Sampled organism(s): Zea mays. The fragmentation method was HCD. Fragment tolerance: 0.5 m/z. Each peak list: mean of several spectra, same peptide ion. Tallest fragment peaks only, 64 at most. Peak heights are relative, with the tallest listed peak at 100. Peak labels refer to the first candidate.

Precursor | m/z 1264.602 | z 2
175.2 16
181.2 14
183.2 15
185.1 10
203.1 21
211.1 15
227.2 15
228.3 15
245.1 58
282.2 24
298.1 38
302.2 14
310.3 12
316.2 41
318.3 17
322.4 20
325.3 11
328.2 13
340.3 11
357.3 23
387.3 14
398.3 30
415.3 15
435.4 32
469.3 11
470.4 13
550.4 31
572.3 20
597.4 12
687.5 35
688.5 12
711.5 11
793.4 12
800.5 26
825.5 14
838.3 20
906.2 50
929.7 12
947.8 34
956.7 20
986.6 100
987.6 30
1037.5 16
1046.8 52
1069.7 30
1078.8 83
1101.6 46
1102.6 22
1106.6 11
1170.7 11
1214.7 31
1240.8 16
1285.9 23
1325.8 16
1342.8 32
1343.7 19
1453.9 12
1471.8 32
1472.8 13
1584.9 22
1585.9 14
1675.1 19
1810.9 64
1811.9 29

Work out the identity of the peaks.
y1 175.2, y2 322.4, y3 435.4, y4 550.4, y5 687.5, y6 800.5, y7 929.7, y8 986.6, y9 1101.6, y10 1214.7, y11 1342.8, y12 1471.8, y13 1584.9, y15 1810.9, y15^2+ 906.2, y16^2+ 956.7, y18^2+ 1078.8, b5 470.4, y11-NH3 1325.8, y12-H2O 1453.9, y16-H2O^2+ 947.8, y18-H2O^2+ 1069.7, y5 iso1 688.5, y8 iso1 987.6, y9 iso1 1102.6, y11 iso1 1343.7, y12 iso1 1472.8, y13 iso1 1585.9, y15 iso1 1811.9

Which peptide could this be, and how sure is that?
ASDVPM(ox)TPELEQIDGEIHDIFR
Match confidence: 0.99

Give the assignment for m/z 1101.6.
The identity of the m/z 1101.6 peak is y9: the last 9 residues (DGEIHDIFR), charge 1+.